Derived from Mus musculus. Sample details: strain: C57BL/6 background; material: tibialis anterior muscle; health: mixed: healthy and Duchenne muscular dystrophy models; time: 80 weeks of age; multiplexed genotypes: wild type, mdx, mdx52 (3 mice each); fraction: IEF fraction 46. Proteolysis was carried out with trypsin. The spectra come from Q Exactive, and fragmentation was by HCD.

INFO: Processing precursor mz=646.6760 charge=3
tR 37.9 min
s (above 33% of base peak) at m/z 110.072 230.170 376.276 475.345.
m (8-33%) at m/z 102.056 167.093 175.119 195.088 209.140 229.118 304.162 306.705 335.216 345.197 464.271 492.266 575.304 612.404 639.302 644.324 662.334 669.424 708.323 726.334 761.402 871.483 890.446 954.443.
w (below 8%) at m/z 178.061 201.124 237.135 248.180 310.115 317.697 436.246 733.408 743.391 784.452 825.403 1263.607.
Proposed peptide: (tmt)-DFM(ox)SVELSDGHVK(tmt), confident
Modified residues: a TMT 6/10/11-plex tag on the N-terminus, oxidation on M3 and a TMT 6/10/11-plex tag on K13
Precursor mass error: +4.7 ppm
Share of listed intensity explained: 90%
Protein match: Laminin subunit alpha-2 (Lama2, Q60675)
Location: 2383-2395
Species: Mus musculus
Observed mass: 1937.006 Da
Assignments:
| m/z | ion |
|---|---|
| 376.276 | y1 +K(tmt) |
| 475.345 | y2 +V |
| 612.404 | y3 +H |
| 306.705 | y3 2+ |
| 669.424 | y4 +G |
| 335.216 | y4 2+ |
| 784.452 | y5 +D |
| 871.483 | y6 +S |
| 436.246 | y6 2+ |
| 345.197 | b1 +(tmt)-D |
| 492.266 | b2 +F |
| 639.302 | b3 +M(ox) |
| 726.334 | b4 +S |
| 825.403 | b5 +V |
| 954.443 | b6 +E |
| 575.304 | b3-CH4SO |
| 662.334 | b4-CH4SO |
| 708.323 | b4-H2O |
| 761.402 | b5-CH4SO |
| 890.446 | b6-CH4SO |
| 464.271 | a2 |
| 167.093 | int. GH-CO |
| 195.088 | int. GH |
| 201.124 | int. LS |
| 209.140 | int. HV-CO |
| 229.118 | int. VE |
| 237.135 | int. HV |
| 310.115 | int. DGH |
| 102.056 | Imm-E |
| 110.072 | Imm-H |
| 230.170 | tag ion |